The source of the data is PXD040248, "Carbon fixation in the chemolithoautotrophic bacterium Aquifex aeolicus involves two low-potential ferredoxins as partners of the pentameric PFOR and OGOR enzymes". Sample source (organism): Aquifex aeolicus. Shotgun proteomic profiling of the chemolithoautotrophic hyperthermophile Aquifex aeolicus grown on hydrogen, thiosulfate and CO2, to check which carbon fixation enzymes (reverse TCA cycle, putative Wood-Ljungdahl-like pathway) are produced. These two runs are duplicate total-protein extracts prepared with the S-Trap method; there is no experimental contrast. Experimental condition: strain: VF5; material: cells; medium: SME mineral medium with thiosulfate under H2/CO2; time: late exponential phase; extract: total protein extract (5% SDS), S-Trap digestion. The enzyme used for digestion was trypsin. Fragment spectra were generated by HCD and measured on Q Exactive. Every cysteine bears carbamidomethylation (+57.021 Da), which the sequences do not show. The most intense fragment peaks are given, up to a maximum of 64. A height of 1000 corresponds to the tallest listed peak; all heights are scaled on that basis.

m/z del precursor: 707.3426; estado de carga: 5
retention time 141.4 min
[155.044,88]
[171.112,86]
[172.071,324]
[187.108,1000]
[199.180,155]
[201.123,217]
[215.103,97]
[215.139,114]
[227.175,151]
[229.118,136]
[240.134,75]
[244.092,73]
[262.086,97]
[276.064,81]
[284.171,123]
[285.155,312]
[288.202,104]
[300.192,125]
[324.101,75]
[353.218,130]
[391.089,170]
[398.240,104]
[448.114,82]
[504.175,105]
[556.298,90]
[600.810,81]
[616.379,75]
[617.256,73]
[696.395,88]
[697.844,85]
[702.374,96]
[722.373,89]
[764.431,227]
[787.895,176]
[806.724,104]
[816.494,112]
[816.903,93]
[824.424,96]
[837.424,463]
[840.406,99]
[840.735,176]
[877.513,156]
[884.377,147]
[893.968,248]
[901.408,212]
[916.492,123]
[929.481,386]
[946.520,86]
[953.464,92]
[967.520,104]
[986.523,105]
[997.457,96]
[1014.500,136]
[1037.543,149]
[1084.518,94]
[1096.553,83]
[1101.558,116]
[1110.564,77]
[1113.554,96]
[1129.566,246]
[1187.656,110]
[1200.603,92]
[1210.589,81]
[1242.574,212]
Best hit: GNLIDCDILTCGDDIAIVMTHTHGVDAELVHK [probable]
Elemental formula: C149H242N42O51S3
Explained intensity: 42%
Cleavages seen: 14 of 31
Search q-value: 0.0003
From protein: Fructose-1,6-bisphosphate aldolase/phosphatase (fbp, O67659)
Residues: 40-71
Species: Aquifex aeolicus
Observed mass: 3531.677 Da
Order taken from the database: G1-N2, D5-I8, G12-I15, T20-H23, G24-V30, H31-K32
Labelled peaks:
[155.044,88] b2-17
[171.112,86] ?
[172.071,324] b2
[187.108,1000] ?
[199.180,155] ?
[201.123,217] ?
[215.103,97] ?
[215.139,114] ?
[227.175,151] ?
[229.118,136] ?
[240.134,75] ?
[244.092,73] ?
[262.086,97] ?
[276.064,81] ?
[284.171,123] y2
[285.155,312] b3
[288.202,104] ?
[300.192,125] ?
[324.101,75] ?
[353.218,130] ?
[391.089,170] internal-DCD
[398.240,104] b4
[448.114,82] internal-CGDD
[504.175,105] internal-IDCD
[556.298,90] ?
[600.810,81] ?
[616.379,75] ?
[617.256,73] ?
[696.395,88] ?
[697.844,85] ?
[702.374,96] ?
[722.373,89] y13(2+)
[764.431,227] ?
[787.895,176] y14(2+)
[806.724,104] y22(3+)
[816.494,112] ?
[816.903,93] ?
[824.424,96] ?
[837.424,463] y15(2+)
[840.406,99] y23(3+)
[840.735,176] y23(3+) isotope
[877.513,156] ?
[884.377,147] b8-17
[893.968,248] y16(2+)
[901.408,212] b8
[916.492,123] ?
[929.481,386] y17(2+)
[946.520,86] ?
[953.464,92] ?
[967.520,104] y9
[986.523,105] ?
[997.457,96] b9-17
[1014.500,136] b9
[1037.543,149] ?
[1084.518,94] ?
[1096.553,83] ?
[1101.558,116] ?
[1110.564,77] ?
[1113.554,96] ?
[1129.566,246] y21(2+)
[1187.656,110] ?
[1200.603,92] ?
[1210.589,81] ?
[1242.574,212] ?